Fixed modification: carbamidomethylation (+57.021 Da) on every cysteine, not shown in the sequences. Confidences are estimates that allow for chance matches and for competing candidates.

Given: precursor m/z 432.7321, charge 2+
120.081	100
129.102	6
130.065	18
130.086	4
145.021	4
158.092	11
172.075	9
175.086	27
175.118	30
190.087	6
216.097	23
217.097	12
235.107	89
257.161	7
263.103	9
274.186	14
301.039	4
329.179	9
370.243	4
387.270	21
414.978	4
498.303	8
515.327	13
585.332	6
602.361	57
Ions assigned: 120.081 immonium F, 158.092 y1-NH3, 175.118 y1, 216.097 SQ internal, 235.107 a2, 257.161 y2-NH3, 263.103 b2, 274.186 y2, 329.179 SQL internal, 370.243 y3-NH3, 387.270 y3, 498.303 y4-NH3, 515.327 y4, 585.332 y5-NH3, 602.361 y5
Best candidate: DFSQLVR (99%)
Elemental formula: C38H61N11O12
Precursor error: -0.5 ppm
Bond coverage: 5 of 6
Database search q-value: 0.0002
From protein: Outer membrane protein assembly factor BamD (bamD, B4EUX3)
Species: Proteus mirabilis
Measured neutral mass: 863.450 Da
Residues the ladder does not order: D1-F2

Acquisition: Organisms in this study: Candida albicans and Proteus mirabilis HI4320. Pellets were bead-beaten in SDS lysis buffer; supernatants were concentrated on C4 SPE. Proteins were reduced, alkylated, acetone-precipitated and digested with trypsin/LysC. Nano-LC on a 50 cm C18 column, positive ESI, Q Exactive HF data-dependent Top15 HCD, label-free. Experimental condition: strain: HI4320; medium: KBM cell culture medium; treatment: none (unconditioned medium); time: 5 h. Protease for the digest: trypsin. Spectra were acquired on Q Exactive HF.